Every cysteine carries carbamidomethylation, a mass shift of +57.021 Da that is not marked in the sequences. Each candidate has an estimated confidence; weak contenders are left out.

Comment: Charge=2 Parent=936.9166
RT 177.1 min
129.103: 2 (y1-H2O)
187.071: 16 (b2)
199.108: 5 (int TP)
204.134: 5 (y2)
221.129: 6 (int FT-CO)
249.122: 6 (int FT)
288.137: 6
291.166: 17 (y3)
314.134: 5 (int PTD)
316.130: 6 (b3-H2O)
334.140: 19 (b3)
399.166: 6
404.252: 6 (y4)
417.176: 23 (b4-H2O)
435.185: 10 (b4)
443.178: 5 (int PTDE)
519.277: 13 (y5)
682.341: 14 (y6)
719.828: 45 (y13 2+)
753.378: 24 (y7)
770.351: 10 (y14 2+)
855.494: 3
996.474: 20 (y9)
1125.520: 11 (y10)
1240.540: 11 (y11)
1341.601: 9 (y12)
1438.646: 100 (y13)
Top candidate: EGFTPTDEGWAYDLSGK (confident, 98%)
Mods: none; Monoisotopic mass: 1871.8214 Da; Intensity explained: 96%; Bonds covered: 13 of 16; Protein match: OmpA family protein (PP_4669, Q88DZ9); Residues: 50-66; Organism: Pseudomonas putida; Measured neutral mass: 1871.819 Da

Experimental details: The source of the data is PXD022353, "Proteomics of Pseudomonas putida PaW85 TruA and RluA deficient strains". Taxonomy: Pseudomonas putida KT2440. The sample: strain: PaW85 (KT2440 isogenic); material: whole cells; genotype: wild type; medium: M9 glucose + casamino acids; time: mid-log phase. Proteins were cut into peptides with trypsin. Run on LTQ Orbitrap XL.